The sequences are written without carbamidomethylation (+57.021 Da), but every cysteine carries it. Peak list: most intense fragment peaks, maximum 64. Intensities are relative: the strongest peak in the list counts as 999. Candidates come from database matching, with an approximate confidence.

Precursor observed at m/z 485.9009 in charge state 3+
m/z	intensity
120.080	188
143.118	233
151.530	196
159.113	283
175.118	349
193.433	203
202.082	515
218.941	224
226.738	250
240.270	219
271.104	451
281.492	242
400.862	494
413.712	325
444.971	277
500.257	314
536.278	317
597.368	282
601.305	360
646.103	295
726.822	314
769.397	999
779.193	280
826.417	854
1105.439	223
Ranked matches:
1. SNSVGGQGPATSHTR: 0.90
Elemental formula: C57H94N22O23
Calculated monoisotopic mass: 1454.6862 Da
Precursor mass error: -3.7 ppm
Matched intensity: 48%
Cleavages seen: 6 of 14
Fragment annotation:
175.118,y1
202.082,b2
271.104,b3-H2O
413.712,y8++
500.257,y4
601.305,y5
769.397,y7
826.417,y8

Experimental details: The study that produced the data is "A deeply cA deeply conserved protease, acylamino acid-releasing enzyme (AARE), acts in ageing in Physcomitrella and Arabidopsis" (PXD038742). The sample: organism: Physcomitrella patens. Enzymatic digestion was performed using trypsin. Acquisition instrument: Q Exactive.